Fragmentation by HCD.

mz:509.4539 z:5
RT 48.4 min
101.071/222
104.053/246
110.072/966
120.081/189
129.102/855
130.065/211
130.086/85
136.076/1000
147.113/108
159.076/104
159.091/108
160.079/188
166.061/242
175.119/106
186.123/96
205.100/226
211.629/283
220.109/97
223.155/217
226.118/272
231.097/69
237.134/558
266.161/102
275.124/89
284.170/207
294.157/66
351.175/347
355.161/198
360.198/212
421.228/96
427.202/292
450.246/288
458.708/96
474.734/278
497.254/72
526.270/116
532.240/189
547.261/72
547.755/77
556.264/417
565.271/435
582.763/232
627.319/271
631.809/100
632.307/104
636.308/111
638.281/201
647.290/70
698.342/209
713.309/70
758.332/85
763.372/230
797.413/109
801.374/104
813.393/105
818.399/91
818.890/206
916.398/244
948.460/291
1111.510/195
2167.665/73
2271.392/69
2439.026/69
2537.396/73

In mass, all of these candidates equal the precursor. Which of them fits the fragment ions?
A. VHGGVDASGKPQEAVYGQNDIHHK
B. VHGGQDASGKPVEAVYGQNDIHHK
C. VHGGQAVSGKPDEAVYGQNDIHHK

A, namely VHGGVDASGKPQEAVYGQNDIHHK. b and y ions matched: 17 for A, 13 for B and 13 for C.

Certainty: 0.99
Assigned peaks:
y1 +K	147.113
y2 +H	284.170
y3 +H	421.228
y6 +NDI	763.372
y8 +GQ	948.460
y8 2+	474.734
y9 +Y	1111.510
y9 2+	556.264
y14 2+	818.399
b2 +VH	237.134
b3 +G	294.157
b4 +G	351.175
b5 +V	450.246
b6 +D	565.271
b7 +A	636.308
b13 2+	631.809
b19 3+	632.307
y1-H2O	129.102
y1-NH3	130.086
y9-NH3 2+	547.755
b6-H2O	547.261
a3	266.161
internal AS	159.076
internal GK	186.123
internal PQ	226.118
internal HH	275.124
internal PQE	355.161
imm. Q	101.071
imm. H	110.072
imm. Y	136.076
Another precursor seems to contribute: MTETFGTTC[Carbamidomethyl]HGAGR (3+, m/z 509.22): y1 175.119, y4 360.198, y5 497.254, y7 758.332, y9 916.398